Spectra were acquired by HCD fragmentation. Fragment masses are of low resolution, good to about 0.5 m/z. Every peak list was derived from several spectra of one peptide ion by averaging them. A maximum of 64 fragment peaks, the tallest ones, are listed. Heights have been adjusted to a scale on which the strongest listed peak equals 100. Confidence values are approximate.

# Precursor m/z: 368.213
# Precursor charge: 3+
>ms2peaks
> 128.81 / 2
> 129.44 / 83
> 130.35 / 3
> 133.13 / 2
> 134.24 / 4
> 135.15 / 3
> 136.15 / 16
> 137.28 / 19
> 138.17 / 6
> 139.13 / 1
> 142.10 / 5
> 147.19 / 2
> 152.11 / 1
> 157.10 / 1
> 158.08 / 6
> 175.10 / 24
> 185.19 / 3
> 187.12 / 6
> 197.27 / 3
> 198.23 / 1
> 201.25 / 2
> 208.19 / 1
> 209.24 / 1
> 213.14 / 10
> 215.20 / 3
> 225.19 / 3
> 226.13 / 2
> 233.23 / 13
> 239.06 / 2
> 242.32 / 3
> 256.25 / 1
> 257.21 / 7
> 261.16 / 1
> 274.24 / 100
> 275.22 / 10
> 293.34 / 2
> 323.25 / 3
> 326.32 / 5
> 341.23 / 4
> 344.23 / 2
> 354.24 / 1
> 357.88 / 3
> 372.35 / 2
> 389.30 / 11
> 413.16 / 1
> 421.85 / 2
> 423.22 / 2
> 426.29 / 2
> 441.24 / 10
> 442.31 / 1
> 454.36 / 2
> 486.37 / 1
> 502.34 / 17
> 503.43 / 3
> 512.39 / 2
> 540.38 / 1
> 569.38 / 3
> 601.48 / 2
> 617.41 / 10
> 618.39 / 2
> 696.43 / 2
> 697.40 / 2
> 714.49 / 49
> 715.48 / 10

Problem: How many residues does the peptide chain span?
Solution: 9 residues in total.

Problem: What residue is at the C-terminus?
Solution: R, that is, arginine.

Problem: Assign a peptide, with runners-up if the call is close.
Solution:
- FIKPDLDVR	99%

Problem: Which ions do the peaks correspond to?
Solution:
* 175.10 = y1
* 233.23 = a2
* 257.21 = y2-NH3
* 274.24 = y2
* 389.30 = y3 or b3
* 421.85 = y7^2
* 502.34 = y4
* 503.43 = y4 M+1
* 617.41 = y5
* 618.39 = y5 M+1
* 714.49 = b6 or y6

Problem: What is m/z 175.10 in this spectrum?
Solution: You are looking at y1 at m/z 175.10, which corresponds to the last residue (R), charge 1+.

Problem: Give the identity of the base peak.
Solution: At m/z 274.24 the ion is y2, which denotes the last 2 residues (VR), charge 1+.

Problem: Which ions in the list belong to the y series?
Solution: y1, y2, y4, y5 and y7.